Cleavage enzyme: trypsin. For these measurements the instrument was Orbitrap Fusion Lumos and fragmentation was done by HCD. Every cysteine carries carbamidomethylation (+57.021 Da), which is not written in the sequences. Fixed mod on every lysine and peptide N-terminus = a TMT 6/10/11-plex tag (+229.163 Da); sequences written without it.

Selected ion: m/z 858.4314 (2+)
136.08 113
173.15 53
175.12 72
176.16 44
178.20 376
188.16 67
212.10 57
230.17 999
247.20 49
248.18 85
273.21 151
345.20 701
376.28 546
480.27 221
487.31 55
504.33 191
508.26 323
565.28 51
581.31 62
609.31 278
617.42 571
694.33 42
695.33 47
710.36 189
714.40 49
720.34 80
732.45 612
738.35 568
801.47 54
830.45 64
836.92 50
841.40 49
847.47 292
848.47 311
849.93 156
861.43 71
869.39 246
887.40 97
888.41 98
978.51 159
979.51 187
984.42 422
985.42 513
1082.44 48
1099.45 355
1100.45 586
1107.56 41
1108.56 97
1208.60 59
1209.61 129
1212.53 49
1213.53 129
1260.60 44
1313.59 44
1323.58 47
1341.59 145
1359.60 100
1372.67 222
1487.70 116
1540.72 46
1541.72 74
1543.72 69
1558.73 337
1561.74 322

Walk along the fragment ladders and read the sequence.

The precursor m/z of 858.4314 at charge 2+ translates to a neutral mass of 1714.848 Da.

y ladder (C-terminus first), start = water + proton (19.018):
y1 376.28: +357.26 = K(+229.16)
y2 504.33: +128.05 = Q
y3 617.42: +113.09 = L/I
y4 732.45: +115.03 = D
y5 847.47: +115.02 = a gap consistent with D
y6 978.51: +131.04 = M
y7 1107.56: +129.05 = E
y8 1208.60: +101.04 = T
The last y ion falls 507.26 short of MH+, which corresponds to perhaps D + Y, or F + M, or M + M(+15.99), after taking off the terminal +229.16 (order unknown)

We read the b series from the N-terminus, starting from a proton (1.007):
b1 345.20: +344.19 = D with the terminal +229.16
b2 508.26: +163.06 = Y
b3 609.31: +101.05 = T
b4 738.35: +129.04 = E
b5 869.39: +131.04 = M
b6 984.42: +115.03 = a gap consistent with D
b7 1099.45: +115.03 = D
b8 1212.53: +113.08 = L/I
Last b ion to whole peptide (MH+, less water): 485.31 = perhaps K(+229.16) + Q (order unknown)

So far the sequence reads DYTEM<115.03>DLQK, with masses in place of the unread parts. Mass does not tell L from I, so L stands for either.

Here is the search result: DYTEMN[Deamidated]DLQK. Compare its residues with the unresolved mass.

N[Deamidated] weighs 115.027, for the gap of 115.03.
Whole peptide: calculated 1714.849 Da, measured 1714.848.

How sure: secure
Assignments:
ion	m/z
imm Y	136.08
whole tag	230.17
b1	345.20
y1	376.28
a2	480.27
y2-NH3	487.31
y2	504.33
b2	508.26
a3	581.31
b3	609.31
y3	617.42
a4	710.36
b4-H2O	720.34
y4	732.45
b4	738.35
y5-NH3	830.45
a5	841.40
y5	847.47
y5 M+1	848.47
precursor-NH3^2	849.93
b5	869.39
y6	978.51
y6 M+1	979.51
b6	984.42
b6 M+1	985.42
b7	1099.45
y7	1107.56
y8	1208.60
b8	1212.53